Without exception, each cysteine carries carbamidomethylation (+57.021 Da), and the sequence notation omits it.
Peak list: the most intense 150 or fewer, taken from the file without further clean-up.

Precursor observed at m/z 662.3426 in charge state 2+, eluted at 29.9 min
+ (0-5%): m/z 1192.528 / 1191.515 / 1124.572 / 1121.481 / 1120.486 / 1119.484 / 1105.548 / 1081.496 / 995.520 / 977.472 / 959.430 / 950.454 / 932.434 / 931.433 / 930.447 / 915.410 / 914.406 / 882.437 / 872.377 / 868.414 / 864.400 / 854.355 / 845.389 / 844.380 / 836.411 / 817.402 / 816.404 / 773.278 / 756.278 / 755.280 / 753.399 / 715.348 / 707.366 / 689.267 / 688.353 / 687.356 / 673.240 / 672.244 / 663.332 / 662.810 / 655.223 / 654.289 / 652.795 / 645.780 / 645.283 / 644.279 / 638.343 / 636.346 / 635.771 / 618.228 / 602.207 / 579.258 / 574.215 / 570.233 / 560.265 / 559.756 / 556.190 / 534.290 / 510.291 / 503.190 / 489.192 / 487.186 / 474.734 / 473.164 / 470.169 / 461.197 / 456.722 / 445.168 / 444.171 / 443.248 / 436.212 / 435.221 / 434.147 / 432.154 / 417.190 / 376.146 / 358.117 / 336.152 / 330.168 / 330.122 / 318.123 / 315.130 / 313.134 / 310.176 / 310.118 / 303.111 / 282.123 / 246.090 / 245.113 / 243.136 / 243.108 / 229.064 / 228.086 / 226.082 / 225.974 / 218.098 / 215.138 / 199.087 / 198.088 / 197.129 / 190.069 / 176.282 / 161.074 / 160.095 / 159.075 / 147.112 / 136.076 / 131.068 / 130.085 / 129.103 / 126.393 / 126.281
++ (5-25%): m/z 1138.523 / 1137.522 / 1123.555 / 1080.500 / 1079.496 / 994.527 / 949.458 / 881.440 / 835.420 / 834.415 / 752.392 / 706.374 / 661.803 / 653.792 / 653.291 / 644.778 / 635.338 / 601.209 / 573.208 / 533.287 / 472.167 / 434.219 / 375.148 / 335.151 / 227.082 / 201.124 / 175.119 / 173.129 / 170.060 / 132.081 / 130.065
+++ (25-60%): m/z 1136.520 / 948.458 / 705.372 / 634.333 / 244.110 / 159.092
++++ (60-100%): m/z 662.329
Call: SLELENQSLYK - 90%
Elemental formula: C58H94N14O21
Calculated mass: 1322.6718 Da
Matched intensity: 10%
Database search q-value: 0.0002
Order not shown by the fragments: S1-L2, S8-L9
Assigned peaks: 147.112 [y1]; 310.176 [y2]; 510.291 [y4]; 638.343 [y5]; 752.392 [y6]; 881.440 [y7]; 994.527 [y8]; 1123.555 [y9]; 201.124 [b2]; 330.168 [b3]; 443.248 [b4]; 129.103 [y1-H2O]; 130.085 [y1-NH3]; 864.400 [y7-NH3]; 1105.548 [y9-H2O]; 173.129 [a2]; 136.076 [immonium Y]; 753.399 [y6+i]; 882.437 [y7+i]

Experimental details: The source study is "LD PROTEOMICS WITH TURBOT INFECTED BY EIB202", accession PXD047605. Sample species: Scophthalmus maximus. Experimental condition: material: liver lipid droplets; time: 48 hours post-injection; treatment: PBS injection (control). Digestion protease: trypsin. Mass spectrometer Q Exactive HF, fragmentation HCD.